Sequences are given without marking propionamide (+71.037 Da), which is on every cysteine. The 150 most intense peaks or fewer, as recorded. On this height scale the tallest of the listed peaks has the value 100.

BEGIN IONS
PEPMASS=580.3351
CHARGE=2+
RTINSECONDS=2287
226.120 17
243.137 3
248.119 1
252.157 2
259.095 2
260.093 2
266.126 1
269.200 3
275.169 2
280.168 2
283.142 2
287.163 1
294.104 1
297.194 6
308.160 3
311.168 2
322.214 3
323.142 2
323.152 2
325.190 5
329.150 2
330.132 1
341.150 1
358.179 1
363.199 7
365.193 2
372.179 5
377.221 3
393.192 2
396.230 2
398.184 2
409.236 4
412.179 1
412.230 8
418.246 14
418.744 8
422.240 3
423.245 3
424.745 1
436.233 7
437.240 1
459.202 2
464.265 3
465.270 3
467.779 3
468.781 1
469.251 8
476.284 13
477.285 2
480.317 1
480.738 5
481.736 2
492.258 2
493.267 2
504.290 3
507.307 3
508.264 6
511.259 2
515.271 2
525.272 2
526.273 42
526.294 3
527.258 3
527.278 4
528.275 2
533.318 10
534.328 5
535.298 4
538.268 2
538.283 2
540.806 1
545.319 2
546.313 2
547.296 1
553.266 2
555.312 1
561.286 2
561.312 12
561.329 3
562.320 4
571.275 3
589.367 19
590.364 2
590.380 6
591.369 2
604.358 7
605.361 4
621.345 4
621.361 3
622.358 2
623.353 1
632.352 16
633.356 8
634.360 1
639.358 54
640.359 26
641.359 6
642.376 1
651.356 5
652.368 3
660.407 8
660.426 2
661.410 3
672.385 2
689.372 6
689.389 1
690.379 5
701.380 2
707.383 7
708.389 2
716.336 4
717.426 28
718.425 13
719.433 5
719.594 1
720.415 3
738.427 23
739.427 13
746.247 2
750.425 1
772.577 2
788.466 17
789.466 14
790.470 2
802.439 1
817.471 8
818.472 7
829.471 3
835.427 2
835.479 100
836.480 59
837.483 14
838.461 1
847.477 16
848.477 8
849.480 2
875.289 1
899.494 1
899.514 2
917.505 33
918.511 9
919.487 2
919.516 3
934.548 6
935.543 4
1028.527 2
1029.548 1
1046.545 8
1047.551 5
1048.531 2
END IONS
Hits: unassigned

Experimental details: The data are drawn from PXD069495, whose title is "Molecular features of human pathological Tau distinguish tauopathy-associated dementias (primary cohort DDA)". Material from Homo sapiens was analysed. Sample conditions: material: cerebral cortex; clinical group: Alzheimer disease; extract: sarkosyl-insoluble fraction. Enzyme used for proteolysis: trypsin. MS used: timsTOF Pro.